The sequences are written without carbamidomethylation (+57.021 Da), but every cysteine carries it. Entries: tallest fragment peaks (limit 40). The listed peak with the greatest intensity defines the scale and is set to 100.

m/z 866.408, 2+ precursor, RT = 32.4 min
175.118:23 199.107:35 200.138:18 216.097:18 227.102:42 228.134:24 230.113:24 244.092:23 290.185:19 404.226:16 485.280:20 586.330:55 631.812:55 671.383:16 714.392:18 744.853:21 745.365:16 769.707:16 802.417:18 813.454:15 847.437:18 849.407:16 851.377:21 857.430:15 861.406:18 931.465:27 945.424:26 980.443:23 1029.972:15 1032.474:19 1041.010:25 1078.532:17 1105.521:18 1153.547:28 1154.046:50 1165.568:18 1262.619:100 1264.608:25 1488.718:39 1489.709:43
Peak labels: 175.118 [y1], 216.097 [a2], 244.092 [b2], 631.812 [y11²⁺], 671.383 [y6], 744.853 [y13²⁺], 802.417 [y7], 931.465 [y8], 1078.532 [y9], 1165.568 [y10], 1262.619 [y11], 1488.718 [y13], 1489.709 [y13 iso1]
Best candidate: NEPEPSFEMLTNPAR
Certainty: firm
PTMs: none; Calculated monoisotopic mass: 1730.7934 Da; Matched intensity: 40%; Measured neutral mass: 1730.801 Da

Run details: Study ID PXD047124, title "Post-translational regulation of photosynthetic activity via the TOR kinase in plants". Sample source (organism): Nicotiana benthamiana. Sample conditions: material: leaf; treatment: vehicle (DMSO). Proteins were cut into peptides with trypsin. The measurements used Q Exactive as the mass spectrometer and HCD for fragmentation.